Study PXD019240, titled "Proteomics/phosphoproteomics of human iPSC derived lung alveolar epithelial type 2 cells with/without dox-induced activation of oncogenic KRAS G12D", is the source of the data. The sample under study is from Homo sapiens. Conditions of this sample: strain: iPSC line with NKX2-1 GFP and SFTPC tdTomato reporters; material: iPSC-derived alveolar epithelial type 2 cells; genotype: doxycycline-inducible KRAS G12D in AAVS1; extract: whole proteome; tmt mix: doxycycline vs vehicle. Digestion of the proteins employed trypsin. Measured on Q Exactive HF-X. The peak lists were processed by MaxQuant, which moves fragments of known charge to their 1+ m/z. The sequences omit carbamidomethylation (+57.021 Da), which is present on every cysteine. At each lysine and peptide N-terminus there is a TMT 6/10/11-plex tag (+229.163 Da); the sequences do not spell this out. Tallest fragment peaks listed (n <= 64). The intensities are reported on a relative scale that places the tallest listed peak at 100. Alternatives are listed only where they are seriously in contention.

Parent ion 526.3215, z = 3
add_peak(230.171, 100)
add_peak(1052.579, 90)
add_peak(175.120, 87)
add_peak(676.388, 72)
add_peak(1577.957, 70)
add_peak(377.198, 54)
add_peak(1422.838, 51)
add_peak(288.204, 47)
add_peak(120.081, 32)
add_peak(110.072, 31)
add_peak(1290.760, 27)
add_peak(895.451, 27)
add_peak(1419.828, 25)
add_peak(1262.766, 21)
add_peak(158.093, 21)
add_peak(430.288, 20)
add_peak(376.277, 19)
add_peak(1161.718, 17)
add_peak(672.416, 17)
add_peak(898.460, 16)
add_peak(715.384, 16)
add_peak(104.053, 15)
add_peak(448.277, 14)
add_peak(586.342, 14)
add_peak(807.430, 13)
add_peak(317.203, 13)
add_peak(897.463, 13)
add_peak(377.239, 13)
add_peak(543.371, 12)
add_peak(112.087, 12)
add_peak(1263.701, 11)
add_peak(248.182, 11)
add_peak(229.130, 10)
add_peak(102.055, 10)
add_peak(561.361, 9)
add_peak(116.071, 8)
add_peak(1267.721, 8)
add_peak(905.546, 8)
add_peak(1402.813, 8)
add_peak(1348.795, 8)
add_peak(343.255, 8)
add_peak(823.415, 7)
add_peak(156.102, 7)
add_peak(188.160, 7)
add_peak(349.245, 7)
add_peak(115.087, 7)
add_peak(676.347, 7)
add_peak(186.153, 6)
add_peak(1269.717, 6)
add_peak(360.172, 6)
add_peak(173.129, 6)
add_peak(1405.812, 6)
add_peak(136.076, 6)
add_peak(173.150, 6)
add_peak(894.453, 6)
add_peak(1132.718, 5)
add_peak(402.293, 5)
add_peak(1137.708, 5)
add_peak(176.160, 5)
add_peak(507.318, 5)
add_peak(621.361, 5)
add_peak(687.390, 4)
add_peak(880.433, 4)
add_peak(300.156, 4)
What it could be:
1. SLLEMKELR [99%]
PTMs: only the fixed ones | Chemical formula: C64[13C]8H127N15[15N]2O19S | Monoisotopic mass: 1575.9424 Da | Explained intensity: 30% | Backbone bonds with an ion: 6 of 8 | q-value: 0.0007 | Protein: Origin recognition complex subunit 3 (ORC3, Q9UBD5) | Species: Homo sapiens | Precursor neutral mass: 1575.943 Da | Residues whose order the peaks leave open: M5-E7
Fragment ions: 175.120 (y1), 288.204 (y2), 905.546 (y5), 317.203 (b1), 430.288 (b2), 543.371 (b3), 672.416 (b4), 158.093 (y1-NH3), 402.293 (a2), 102.055 (Imm-E), 104.053 (Imm-M), 112.087 (Imm-R-NH3), 230.171 (intact tag)